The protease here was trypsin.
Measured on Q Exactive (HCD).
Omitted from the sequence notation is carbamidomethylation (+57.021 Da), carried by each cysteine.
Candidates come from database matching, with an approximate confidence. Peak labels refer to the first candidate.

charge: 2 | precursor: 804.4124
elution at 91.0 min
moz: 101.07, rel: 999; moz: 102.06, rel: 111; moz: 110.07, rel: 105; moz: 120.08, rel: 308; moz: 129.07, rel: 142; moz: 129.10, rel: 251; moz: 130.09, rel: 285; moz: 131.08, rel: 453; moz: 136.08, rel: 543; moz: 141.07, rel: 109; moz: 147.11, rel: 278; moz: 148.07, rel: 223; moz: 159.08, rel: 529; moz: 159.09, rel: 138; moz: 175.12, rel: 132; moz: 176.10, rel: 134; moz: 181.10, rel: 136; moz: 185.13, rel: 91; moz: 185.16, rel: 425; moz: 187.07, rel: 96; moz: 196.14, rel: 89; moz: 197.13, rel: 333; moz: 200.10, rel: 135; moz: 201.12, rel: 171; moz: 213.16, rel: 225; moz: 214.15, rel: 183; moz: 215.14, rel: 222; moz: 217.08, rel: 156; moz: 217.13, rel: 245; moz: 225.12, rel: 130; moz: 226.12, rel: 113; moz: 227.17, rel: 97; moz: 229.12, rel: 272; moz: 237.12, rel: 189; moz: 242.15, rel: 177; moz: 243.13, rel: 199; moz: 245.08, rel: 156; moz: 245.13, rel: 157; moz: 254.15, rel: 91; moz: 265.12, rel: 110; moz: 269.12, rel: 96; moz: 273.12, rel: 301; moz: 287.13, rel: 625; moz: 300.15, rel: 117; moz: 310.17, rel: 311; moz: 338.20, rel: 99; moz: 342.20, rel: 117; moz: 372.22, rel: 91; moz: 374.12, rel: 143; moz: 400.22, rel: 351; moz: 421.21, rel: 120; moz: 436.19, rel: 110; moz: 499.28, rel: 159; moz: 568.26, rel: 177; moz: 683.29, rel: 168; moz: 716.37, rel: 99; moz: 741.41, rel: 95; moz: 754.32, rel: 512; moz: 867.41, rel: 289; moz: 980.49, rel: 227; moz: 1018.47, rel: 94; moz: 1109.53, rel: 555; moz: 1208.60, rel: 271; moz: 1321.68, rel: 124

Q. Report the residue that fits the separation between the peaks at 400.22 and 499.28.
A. They sit 99.06 apart, and that matches valine (V) (residue mass 99.07).

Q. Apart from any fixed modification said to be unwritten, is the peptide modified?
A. No reportable modification.

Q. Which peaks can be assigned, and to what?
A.
* 147.11 = y1
* 310.17 = y2
* 568.26 = y4
* 683.29 = y5
* 754.32 = y6
* 867.41 = y7
* 980.49 = y8
* 1109.53 = y9
* 1208.60 = y10
* 1321.68 = y11
* 159.08 = b2
* 287.13 = b3
* 400.22 = b4
* 499.28 = b5
* 741.41 = b7
* 129.10 = y1-18
* 130.09 = y1-17
* 421.21 = y3-18
* 716.37 = y12-18^2
* 141.07 = b2-18
* 269.12 = b3-18
* 131.08 = a2
* 372.22 = a4
* 185.13 = int(LA)
* 185.16 = int(LV-28)
* 187.07 = int(AD)
* 200.10 = int(AQ)
* 201.12 = int(VE-28)
* 213.16 = int(LV)
* 214.15 = int(QL-28)
* 215.14 = int(EL-28)
* 217.08 = int(DE-28)
* 225.12 = int(EL-18)
* 227.17 = int(LL)
* 229.12 = int(VE)
* 242.15 = int(QL)
* 243.13 = int(EL)
* 245.08 = int(DE)
* 300.15 = int(LAD)
* 342.20 = int(LVE)
* 374.12 = int(DEE)
* 101.07 = imm Q
* 102.06 = imm E
* 136.08 = imm Y

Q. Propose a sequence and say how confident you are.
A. SAQLVELLADEEYK
P(correct): 99%

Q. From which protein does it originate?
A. Nuclear pore complex protein (bma-npp-5, A0A0K0JX13), residues 739 to 752; it is shared, with other genes numbering 1.

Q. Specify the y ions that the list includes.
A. y1, y2, y4, y5, y6, y7, y8, y9, y10 and y11.